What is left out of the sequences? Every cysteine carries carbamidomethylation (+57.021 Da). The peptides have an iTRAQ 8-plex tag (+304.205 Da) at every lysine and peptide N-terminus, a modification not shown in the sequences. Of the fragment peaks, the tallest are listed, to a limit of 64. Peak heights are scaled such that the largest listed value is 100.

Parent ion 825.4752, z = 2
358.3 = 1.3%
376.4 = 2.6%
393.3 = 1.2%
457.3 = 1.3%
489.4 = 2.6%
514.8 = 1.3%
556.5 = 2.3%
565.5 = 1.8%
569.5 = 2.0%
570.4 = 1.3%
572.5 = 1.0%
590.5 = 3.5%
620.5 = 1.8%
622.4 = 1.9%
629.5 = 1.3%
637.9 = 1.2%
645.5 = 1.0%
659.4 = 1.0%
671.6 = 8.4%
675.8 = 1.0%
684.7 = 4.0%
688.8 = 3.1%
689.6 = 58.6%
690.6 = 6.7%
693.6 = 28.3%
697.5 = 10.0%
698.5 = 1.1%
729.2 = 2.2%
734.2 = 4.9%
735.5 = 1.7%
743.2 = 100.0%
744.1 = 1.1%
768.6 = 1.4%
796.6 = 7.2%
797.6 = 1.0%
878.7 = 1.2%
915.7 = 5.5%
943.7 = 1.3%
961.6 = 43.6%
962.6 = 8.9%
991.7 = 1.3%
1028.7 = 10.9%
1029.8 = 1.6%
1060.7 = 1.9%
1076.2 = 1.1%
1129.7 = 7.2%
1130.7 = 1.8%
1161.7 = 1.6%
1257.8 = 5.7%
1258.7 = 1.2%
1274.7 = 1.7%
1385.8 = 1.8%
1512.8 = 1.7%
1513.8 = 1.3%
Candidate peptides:
1. ALTVPELTQQVF [99%]
Chemical formula: C69[13C]7H124N17[15N]O22; Matched intensity: 44%; Bond coverage: 8 of 11; Protein match: Tubulin beta-5 chain (Tubb5, P69897); Position in protein: 283-294; Termini: one end was not made by the enzyme; Order not fixed by the main ion series: P5-E6, V11-F12
Peak annotations:
358.3 = 1.3% unassigned
376.4 = 2.6% b1
393.3 = 1.2% unassigned
457.3 = 1.3% unassigned
489.4 = 2.6% b2
514.8 = 1.3% unassigned
556.5 = 2.3% unassigned
565.5 = 1.8% unassigned
569.5 = 2.0% unassigned
570.4 = 1.3% unassigned
572.5 = 1.0% unassigned
590.5 = 3.5% b3
620.5 = 1.8% unassigned
622.4 = 1.9% unassigned
629.5 = 1.3% unassigned
637.9 = 1.2% unassigned
645.5 = 1.0% unassigned
659.4 = 1.0% unassigned
671.6 = 8.4% b4-18
675.8 = 1.0% unassigned
684.7 = 4.0% unassigned
688.8 = 3.1% unassigned
689.6 = 58.6% b4
690.6 = 6.7% b4+i
693.6 = 28.3% unassigned
697.5 = 10.0% unassigned
698.5 = 1.1% unassigned
729.2 = 2.2% unassigned
734.2 = 4.9% unassigned
735.5 = 1.7% unassigned
743.2 = 100.0% unassigned
744.1 = 1.1% unassigned
768.6 = 1.4% unassigned
796.6 = 7.2% unassigned
797.6 = 1.0% unassigned
878.7 = 1.2% unassigned
915.7 = 5.5% b6
943.7 = 1.3% unassigned
961.6 = 43.6% y8
962.6 = 8.9% y8+i
991.7 = 1.3% unassigned
1028.7 = 10.9% b7
1029.8 = 1.6% b7+i
1060.7 = 1.9% unassigned
1076.2 = 1.1% unassigned
1129.7 = 7.2% b8
1130.7 = 1.8% b8+i
1161.7 = 1.6% unassigned
1257.8 = 5.7% unassigned
1258.7 = 1.2% unassigned
1274.7 = 1.7% unassigned
1385.8 = 1.8% b10
1512.8 = 1.7% unassigned
1513.8 = 1.3% unassigned

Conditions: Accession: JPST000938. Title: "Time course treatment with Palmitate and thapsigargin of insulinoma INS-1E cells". Origin (species): Rattus rattus. Recorded for this sample: material: INS-1E insulinoma cells; strain: INS-1E. Digestion protease: trypsin. Acquisition: CID on LTQ Orbitrap Velos. The fragment scans are low resolution (about ±0.5 m/z).